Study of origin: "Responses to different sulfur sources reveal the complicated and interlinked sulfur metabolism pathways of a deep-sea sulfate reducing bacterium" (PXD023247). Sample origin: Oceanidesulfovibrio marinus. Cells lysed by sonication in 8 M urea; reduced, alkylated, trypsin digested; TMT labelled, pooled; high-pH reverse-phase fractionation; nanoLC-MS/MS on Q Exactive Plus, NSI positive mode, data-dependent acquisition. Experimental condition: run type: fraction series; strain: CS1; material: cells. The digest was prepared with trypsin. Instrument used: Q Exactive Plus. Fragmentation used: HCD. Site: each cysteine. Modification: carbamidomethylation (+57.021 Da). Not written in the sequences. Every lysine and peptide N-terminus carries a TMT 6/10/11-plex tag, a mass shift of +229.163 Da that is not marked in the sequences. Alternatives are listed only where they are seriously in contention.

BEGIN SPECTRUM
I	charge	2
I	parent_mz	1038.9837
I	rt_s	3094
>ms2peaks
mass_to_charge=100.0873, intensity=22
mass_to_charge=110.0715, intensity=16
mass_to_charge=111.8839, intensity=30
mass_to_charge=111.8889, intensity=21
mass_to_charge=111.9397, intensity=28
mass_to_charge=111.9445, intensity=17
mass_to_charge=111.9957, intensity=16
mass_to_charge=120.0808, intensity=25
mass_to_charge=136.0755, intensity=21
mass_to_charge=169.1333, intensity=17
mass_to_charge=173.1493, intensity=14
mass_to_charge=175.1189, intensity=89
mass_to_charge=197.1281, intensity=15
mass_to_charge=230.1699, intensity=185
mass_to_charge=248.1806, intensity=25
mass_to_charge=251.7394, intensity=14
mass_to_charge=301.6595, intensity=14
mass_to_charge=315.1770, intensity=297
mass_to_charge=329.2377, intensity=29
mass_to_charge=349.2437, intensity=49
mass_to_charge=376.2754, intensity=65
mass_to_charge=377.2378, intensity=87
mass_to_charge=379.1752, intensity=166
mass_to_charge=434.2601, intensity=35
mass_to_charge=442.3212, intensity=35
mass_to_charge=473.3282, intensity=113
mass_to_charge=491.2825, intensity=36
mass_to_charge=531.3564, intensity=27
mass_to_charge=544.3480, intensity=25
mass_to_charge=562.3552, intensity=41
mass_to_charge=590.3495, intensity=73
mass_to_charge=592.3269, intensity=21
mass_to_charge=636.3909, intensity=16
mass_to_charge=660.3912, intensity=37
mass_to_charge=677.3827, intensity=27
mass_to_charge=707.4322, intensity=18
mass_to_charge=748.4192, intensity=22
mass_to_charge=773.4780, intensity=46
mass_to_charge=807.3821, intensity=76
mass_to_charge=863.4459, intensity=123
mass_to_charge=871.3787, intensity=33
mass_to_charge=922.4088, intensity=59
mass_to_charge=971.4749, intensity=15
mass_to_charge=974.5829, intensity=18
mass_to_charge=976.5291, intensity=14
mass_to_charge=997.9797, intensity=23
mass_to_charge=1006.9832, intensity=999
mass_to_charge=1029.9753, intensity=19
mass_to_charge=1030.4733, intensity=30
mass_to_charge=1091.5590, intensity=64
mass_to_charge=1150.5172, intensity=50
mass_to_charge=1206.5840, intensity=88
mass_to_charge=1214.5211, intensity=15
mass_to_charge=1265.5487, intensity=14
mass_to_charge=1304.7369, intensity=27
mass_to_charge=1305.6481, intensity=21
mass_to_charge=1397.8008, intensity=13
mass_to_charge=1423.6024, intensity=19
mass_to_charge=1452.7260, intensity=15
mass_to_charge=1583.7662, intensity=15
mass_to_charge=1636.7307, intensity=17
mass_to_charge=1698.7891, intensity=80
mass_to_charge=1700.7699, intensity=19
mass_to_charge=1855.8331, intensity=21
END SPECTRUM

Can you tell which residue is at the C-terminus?
Arginine, symbol R.

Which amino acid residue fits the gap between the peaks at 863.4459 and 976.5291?
The gap amounts to 113.0832; the matching residue is leucine or isoleucine (L/I) at residue mass 113.0841.

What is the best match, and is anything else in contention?
FGGVSADLDDVFMDGM[Oxidation]R
Posterior probability: 99%

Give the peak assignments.
120.0808 Imm-F | 175.1189 y(1) | 230.1699 cleaved tag | 315.1770 y(3)-CH4SO | 349.2437 a(1) | 377.2378 b(1) | 379.1752 y(3) | 434.2601 b(2) | 491.2825 b(3) | 562.3552 a(4) | 590.3495 b(4) | 677.3827 b(5) | 748.4192 b(6) | 807.3821 y(7)-CH4SO | 863.4459 b(7) | 871.3787 y(7) | 922.4088 y(8)-CH4SO | 976.5291 b(8) | 1006.9832 precursor-CH4SO++ | 1029.9753 precursor-H2O++ | 1030.4733 precursor-NH3++ | 1091.5590 b(9) | 1150.5172 y(10)-CH4SO | 1206.5840 b(10) | 1214.5211 y(10) | 1265.5487 y(11)-CH4SO | 1305.6481 b(11) | 1452.7260 b(12) | 1583.7662 b(13) | 1636.7307 y(16)-CH4SO | 1698.7891 b(14)

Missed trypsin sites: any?
No.

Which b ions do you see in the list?
b1, b2, b3, b4, b5, b6, b7, b8, b9, b10, b11, b12, b13 and b14.

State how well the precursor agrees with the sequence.
The m/z calculates to 1038.9820, so the error is +1.6 ppm.